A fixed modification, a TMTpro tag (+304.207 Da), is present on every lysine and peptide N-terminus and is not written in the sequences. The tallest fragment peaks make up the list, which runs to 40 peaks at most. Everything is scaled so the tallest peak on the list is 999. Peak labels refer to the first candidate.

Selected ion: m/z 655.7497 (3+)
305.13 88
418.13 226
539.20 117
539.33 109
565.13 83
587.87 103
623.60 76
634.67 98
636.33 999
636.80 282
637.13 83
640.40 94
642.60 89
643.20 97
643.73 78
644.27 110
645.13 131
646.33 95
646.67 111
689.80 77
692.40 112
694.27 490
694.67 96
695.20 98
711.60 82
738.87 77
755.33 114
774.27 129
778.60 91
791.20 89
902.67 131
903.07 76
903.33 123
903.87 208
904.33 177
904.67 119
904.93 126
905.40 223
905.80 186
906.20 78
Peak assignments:
- 539.20: y4++
- 587.87: y5++ +P
- 636.33: y6++ +P
- 774.27: y8++ +FE
- 418.13: b1+ +I
- 565.13: b2+ +F
- 694.27: b3+ +E
- 791.20: b4+ +P
Best match: IFEPPPPKK (confidence 99%)
Mods: only the fixed ones | Calculated monoisotopic mass: 1964.2281 Da | Intensity explained: 37% | Backbone bonds with an ion: 5 of 8 | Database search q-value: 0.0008 | Organism: Homo sapiens | Stretches of unproven order: P6-K9

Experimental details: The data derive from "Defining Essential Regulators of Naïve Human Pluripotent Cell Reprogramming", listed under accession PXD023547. This one is from Homo sapiens. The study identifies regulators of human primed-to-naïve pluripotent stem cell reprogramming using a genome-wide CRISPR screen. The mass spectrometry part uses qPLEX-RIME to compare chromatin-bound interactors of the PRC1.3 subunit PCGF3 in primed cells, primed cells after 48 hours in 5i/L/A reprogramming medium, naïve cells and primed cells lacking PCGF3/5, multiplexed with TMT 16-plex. Experimental condition: material: pluripotent stem cell chromatin; extract: anti-PCGF3+5 chromatin immunoprecipitation (RIME). The proteins were cleaved with trypsin. Spectra from Orbitrap Fusion Lumos, fragmentation method CID. Fragment tolerance: 0.5 m/z.